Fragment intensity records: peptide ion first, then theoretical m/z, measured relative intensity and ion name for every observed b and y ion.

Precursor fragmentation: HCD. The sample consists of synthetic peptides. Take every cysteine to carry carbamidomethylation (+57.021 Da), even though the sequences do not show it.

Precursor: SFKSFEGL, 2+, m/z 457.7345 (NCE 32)
827.430 8 y7,
783.367 18 b7,
726.346 18 b6,
680.361 88 y6,
597.303 12 b5,
450.235 12 b4,
414.219 5 y7++,
363.203 16 b3,
318.166 5 y3,
235.108 38 b2,
189.123 89 y2,
132.102 100 y1

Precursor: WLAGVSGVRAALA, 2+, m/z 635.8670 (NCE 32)
1084.647 12 y12,
1068.595 3 b11,
971.563 100 y11,
900.526 39 y10,
843.505 8 y9,
770.420 5 b8,
744.436 49 y8,
657.404 15 y7,
600.383 2 y6,
527.298 10 b5,
501.314 5 y5,
428.229 5 b4,
371.208 10 b3,
300.171 36 b2,
203.139 5 y2

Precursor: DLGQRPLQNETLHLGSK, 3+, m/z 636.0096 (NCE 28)
1365.712 1 b12,
1252.628 1 b11,
1151.580 1 b10,
1126.585 2 y10,
1022.538 2 b9,
998.527 12 y9,
908.495 8 b8,
884.484 6 y8,
880.458 3 b16++,
839.455 100 y15++,
810.944 7 y14++,
808.431 1 b14++,
780.436 7 b7,
755.441 18 y7,
751.889 3 b13++,
746.915 7 y13++,
668.865 3 y12++,
667.352 1 b6,
654.393 10 y6,
626.818 4 b11++,
576.294 4 b10++,
570.299 9 b5,
563.796 2 y10++,
541.309 11 y5,
511.773 2 b9++,
499.767 4 y9++,
454.751 4 b8++,
404.250 10 y4,
378.224 2 y7++,
327.700 2 y6++,
291.166 8 y3,
286.140 3 b3,
271.158 2 y5++,
234.145 2 y2,
229.118 22 b2,
147.113 5 y1

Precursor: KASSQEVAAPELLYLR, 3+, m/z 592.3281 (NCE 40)
1144.672 1 y10,
1098.543 3 b11,
1045.604 14 y9,
974.567 14 y8,
903.530 100 y7,
872.447 18 b9,
806.477 53 y6,
801.410 30 b8,
730.373 33 b7,
677.434 81 y5,
631.305 72 b6,
564.350 51 y4,
502.262 15 b5,
485.254 4 b10++,
452.269 34 y7++,
451.266 38 y3,
401.209 3 b8++,
374.203 3 b4,
365.690 6 b7++,
316.156 9 b6++,
288.203 12 y2,
287.171 5 b3,
251.635 2 b5++,
200.139 5 b2,
175.119 38 y1